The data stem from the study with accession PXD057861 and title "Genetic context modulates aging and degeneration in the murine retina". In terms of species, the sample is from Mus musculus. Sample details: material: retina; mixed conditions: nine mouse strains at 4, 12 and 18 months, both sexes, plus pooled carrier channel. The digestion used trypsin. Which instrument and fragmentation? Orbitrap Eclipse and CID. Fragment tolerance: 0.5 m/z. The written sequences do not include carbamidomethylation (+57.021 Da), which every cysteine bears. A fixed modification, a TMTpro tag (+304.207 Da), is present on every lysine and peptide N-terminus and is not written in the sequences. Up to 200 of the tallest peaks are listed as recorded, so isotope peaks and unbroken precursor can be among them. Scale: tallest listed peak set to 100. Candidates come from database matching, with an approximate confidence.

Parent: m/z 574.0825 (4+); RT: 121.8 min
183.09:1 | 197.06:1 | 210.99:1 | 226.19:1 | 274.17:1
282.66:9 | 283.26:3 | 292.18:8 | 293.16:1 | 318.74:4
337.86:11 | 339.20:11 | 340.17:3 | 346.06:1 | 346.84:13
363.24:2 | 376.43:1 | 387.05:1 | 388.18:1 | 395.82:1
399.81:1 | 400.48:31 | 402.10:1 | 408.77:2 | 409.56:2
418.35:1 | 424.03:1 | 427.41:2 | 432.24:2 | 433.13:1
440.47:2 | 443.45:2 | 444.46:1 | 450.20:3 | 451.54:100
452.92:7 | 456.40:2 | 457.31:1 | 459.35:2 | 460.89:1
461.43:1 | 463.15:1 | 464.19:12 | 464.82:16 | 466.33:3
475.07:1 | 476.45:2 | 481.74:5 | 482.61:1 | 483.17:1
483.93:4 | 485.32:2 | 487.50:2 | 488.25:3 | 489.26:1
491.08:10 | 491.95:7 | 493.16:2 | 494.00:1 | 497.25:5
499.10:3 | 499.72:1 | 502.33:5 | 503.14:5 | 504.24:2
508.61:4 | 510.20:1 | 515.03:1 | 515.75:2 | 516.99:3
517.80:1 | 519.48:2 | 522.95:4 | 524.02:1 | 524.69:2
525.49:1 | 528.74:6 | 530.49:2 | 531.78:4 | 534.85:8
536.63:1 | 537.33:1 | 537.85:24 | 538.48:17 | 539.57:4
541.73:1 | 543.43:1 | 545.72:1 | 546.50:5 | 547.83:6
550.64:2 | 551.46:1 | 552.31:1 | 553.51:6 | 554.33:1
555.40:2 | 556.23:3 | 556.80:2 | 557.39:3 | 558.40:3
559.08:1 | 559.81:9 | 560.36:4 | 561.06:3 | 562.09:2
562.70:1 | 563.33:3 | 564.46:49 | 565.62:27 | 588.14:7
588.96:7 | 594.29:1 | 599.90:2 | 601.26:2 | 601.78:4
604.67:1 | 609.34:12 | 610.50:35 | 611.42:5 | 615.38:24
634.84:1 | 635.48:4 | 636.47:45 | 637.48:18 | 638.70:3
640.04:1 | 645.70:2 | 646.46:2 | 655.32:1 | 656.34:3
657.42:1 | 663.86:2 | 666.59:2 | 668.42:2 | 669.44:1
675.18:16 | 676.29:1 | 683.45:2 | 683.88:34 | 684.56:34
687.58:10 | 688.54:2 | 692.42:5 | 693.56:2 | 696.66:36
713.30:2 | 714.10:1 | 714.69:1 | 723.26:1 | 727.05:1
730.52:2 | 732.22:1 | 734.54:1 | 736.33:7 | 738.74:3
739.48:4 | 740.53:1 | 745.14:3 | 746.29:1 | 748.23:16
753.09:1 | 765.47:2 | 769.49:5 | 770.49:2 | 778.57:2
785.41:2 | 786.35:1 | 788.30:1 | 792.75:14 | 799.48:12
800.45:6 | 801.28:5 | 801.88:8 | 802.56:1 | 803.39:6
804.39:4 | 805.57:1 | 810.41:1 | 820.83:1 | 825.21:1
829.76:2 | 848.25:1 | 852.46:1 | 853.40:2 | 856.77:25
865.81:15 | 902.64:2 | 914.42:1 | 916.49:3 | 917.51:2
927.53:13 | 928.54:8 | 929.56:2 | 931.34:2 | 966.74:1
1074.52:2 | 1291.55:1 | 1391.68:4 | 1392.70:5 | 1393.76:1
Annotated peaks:
451.54	y1 +K
564.46	y2 +I
282.66	y2²⁺
692.42	y3 +Q
346.84	y3²⁺
559.81	y7²⁺
610.50	y8²⁺ +T
683.88	y9²⁺ +F
748.23	y10²⁺ +Q
636.47	b3 +FIA
799.48	b4 +Y
400.48	b4²⁺
927.53	b5 +Q
537.85	b6²⁺ +F
1391.68	b9 +TDT
696.66	b9²⁺
865.81	b12²⁺ +PLQ
675.18	y9-H2O²⁺
687.58	b9-H2O²⁺
792.75	b11-H2O²⁺
856.77	b12-H2O²⁺ or y12-NH3²⁺
637.48	b3 M+1
693.56	y3 M+1
800.45	b4 M+1
928.54	b5 M+1
First choice: FIAYQFTDTPLQIK [99%]
Modifications: only the fixed ones
Calculated monoisotopic mass: 2292.3015 Da
Precursor error: -0.3 ppm
Order not shown by the fragments: F1-A3, D8-T9, P10-L11